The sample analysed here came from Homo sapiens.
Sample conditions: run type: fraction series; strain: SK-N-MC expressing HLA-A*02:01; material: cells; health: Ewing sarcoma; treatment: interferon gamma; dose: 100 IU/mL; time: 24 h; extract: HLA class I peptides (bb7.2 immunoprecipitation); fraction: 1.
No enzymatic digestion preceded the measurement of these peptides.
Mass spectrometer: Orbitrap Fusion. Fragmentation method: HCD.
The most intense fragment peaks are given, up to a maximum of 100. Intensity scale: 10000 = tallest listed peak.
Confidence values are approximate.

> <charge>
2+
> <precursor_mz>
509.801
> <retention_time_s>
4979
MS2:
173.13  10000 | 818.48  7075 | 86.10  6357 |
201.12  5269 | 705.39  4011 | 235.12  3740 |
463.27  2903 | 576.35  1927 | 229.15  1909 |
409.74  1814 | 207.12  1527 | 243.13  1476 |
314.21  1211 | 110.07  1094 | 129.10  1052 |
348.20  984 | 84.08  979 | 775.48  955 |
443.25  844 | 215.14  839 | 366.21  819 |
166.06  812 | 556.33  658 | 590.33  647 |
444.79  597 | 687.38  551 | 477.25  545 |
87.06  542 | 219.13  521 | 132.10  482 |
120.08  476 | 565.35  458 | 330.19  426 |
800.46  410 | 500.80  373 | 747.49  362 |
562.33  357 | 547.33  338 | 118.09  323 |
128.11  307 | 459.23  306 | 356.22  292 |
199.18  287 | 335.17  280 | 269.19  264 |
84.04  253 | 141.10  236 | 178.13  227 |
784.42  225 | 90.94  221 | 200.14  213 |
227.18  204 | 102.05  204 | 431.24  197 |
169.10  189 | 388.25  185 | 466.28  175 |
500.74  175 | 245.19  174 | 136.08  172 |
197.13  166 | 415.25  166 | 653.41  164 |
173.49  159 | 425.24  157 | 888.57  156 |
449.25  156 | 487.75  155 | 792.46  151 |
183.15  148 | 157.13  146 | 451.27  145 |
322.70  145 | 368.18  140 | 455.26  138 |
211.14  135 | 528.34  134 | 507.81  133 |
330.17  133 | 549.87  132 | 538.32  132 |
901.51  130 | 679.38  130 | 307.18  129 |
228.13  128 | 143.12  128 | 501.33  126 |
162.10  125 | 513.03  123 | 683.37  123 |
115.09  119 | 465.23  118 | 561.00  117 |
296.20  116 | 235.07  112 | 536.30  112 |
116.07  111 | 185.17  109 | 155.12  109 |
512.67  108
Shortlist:
  SLLELPHPL	high
Chemical formula: C48H79N11O13
Intensity explained: 78%
Backbone bonds with an ion: 8 of 8
Taxon: Homo sapiens
Precursor neutral mass: 1017.587 Da
Order not shown by the fragments: none
Peak identities:
- 84.04: immonium E-H2O
- 86.10: immonium L/I
- 102.05: immonium E
- 110.07: immonium H
- 132.10: y1
- 173.13: a2
- 199.18: internal-LL-CO
- 201.12: b2
- 207.12: internal-PH-CO
- 211.14: y2-H2O
- 215.14: internal-LE-CO
- 227.18: internal-LL
- 229.15: y2
- 235.12: internal-PH
- 243.13: internal-LE
- 296.20: b3-H2O
- 314.21: b3
- 348.20: y3-H2O
- 356.22: internal-LLE
- 366.21: y3
- 409.74: y7^2
- 415.25: a4
- 425.24: b4-H2O
- 443.25: b4
- 463.27: y4
- 466.28: y8^2
- 477.25: internal-ELPH
- 500.80: precursor-H2O^2
- 528.34: a5
- 538.32: b5-H2O
- 556.33: b5
- 576.35: y5
- 687.38: y6-H2O
- 705.39: y6
- 800.46: y7-H2O
- 818.48: y7